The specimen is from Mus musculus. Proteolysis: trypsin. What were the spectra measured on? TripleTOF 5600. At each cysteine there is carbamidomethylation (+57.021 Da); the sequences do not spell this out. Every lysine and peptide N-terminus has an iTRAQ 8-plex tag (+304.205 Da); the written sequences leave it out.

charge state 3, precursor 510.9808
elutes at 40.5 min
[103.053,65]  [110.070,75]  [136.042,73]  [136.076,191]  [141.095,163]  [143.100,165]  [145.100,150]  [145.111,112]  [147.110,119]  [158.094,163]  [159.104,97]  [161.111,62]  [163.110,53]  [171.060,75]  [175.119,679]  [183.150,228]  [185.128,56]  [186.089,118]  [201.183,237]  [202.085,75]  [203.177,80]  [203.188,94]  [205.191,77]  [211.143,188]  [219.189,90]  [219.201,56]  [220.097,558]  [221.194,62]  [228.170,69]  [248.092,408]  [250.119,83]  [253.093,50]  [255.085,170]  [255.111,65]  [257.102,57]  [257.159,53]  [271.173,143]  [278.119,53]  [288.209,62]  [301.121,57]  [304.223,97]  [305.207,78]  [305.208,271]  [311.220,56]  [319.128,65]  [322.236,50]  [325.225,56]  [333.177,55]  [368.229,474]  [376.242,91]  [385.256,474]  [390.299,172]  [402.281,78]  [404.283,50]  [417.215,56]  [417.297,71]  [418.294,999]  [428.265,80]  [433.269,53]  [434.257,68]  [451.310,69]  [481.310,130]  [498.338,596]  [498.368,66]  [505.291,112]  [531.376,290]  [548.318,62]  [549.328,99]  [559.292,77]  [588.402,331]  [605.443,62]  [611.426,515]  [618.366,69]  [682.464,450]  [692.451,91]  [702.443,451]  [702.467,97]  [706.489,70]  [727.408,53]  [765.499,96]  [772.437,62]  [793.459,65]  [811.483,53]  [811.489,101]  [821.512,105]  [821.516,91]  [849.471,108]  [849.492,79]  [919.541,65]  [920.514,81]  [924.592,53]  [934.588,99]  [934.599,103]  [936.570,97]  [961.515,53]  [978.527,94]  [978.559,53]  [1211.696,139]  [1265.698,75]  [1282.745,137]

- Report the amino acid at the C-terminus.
  R, that is, arginine.

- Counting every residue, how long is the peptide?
  11 residues.

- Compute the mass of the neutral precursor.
  1529.921 Da, obtained as 3 × (m/z − 1.00728).

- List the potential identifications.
  LIGNM(ox)ALLPLR [firm]

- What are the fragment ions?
  - y1-NH3, 158.094
- y1, 175.119
- LP-CO internal, 183.150
- AL internal, 185.128
- LP internal, 211.143
- y2-NH3, 271.173
- y2, 288.209
- y3-NH3, 368.229
- y3, 385.256
- a1, 390.299
- b1, 418.294
- y4-NH3, 481.310
- y4, 498.338
- b2, 531.376
- b3, 588.402
- y5, 611.426
- y6, 682.464
- b4, 702.443
- y7-CH4SO, 765.499
- b5, 849.471
- b6, 920.514

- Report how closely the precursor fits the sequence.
  The computed m/z is 510.9830; the error is therefore -4.2 ppm.

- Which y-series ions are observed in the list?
  y1, y2, y3, y4, y5 and y6.